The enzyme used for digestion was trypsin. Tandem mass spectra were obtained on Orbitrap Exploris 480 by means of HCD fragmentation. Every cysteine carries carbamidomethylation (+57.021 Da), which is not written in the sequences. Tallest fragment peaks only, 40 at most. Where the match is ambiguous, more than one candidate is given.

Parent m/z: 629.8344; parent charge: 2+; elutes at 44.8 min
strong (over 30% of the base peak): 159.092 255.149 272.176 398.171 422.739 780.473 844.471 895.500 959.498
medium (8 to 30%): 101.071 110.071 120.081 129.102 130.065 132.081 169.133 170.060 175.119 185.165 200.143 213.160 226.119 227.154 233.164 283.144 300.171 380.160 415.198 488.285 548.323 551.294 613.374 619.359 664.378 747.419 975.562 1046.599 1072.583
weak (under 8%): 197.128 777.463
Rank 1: WLDPQALM(ox)IR
Match confidence: firm, 99%
Alternative assignments: none
Matched intensity: 61%
Bonds covered: 7 of 9
Protein's organism: Streptomyces albidoflavus
Order taken from the database: L7-I9
Peak labels: immonium Q at 101.071 | immonium W at 159.092 | y1 at 175.119 | int. PQ at 226.119 | a2 at 272.176 | b2 at 300.171 | b3 at 415.198 | y7^2 at 422.739 | y4 at 548.323 | y5 at 619.359 | y6 at 747.419 | y7-64 at 780.473 | y7 at 844.471 | y8-64 at 895.500 | y8 at 959.498 | y9 at 1072.583